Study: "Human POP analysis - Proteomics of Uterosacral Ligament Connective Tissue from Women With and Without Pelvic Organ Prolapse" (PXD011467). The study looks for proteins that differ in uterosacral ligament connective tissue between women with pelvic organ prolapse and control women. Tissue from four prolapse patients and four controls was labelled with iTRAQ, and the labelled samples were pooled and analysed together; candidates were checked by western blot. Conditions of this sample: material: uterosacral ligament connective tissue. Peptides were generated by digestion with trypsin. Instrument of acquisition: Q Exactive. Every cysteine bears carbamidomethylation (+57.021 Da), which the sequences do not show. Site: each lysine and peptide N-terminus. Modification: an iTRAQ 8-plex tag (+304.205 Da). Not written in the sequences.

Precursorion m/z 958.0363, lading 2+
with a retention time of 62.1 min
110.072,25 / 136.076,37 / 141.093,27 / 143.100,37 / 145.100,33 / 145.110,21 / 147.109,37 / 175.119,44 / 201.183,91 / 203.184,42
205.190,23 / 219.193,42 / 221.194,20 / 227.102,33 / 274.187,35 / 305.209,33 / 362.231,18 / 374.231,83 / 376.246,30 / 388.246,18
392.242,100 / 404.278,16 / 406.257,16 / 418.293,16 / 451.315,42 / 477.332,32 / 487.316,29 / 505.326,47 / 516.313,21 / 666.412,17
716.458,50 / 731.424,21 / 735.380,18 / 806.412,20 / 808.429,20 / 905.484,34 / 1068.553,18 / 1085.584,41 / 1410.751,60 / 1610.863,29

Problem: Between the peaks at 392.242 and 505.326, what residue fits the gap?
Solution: Gap of 113.084 observed, consistent with residue mass 113.084 for leucine or isoleucine (L/I).

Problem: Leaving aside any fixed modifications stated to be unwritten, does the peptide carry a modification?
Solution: The answer is no.

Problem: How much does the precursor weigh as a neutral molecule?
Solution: 1914.058 Da, the result of (m/z minus 1.00728) times 2.

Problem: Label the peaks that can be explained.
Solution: 392.242 = b1 | 1410.751 = y12 | 505.326 = b2 | 175.119 = y1 | 1085.584 = y9 | 274.187 = y2 | 477.332 = a2 | 487.316 = b2-H2O | 731.424 = b4 | 516.313 = y4 | 1068.553 = y9-NH3

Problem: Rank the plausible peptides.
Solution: SLPEVPETIELEVR (high)

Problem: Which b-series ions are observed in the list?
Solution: b1, b2 and b4.

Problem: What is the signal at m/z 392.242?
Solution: That peak, m/z 392.242, is b1: the first residue (S), charge 1+.